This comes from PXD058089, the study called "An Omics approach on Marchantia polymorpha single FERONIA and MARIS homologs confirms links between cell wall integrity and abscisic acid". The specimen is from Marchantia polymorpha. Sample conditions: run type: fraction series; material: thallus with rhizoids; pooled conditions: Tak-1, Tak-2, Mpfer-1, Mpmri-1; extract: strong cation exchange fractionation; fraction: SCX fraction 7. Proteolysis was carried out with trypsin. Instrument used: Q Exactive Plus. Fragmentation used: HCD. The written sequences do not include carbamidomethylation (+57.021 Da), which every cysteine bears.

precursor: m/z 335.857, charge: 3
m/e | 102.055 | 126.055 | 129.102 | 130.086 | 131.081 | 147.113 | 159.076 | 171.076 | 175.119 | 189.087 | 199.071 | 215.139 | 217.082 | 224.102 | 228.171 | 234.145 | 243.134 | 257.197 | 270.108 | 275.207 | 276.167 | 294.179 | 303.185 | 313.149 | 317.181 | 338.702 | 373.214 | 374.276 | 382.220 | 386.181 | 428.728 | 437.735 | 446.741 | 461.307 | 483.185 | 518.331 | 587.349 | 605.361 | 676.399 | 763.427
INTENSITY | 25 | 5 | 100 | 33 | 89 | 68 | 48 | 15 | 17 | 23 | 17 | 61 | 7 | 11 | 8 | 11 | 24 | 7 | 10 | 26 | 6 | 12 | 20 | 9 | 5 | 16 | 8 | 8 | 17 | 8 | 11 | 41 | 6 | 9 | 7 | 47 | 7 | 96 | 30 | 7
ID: IESASGSVKK
Conf.: 99%
Elemental formula: C42H76N12O16
Bonds covered: 9 of 9
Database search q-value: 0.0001
Precursor neutral mass: 1004.549 Da
Stretches of unproven order: none
Annotation: imm(E) 102.055, y1-H2O 129.102, y1-NH3 130.086, int. SA-CO 131.081, y1 147.113, int. SA 159.076, int. ES-CO 189.087, int. ES-H2O 199.071, a2 215.139, int. ES 217.082, int. VK 228.171, b2 243.134, y2-H2O 257.197, y2 275.207, y6-H2O(2+) 294.179, y6(2+) 303.185, y7(2+) 338.702, y8-H2O(2+) 373.214, y3 374.276, y8(2+) 382.220, y9-H2O(2+) 437.735, y9(2+) 446.741, y4 461.307, y5 518.331, y6-H2O 587.349, y6 605.361, y7 676.399, y8 763.427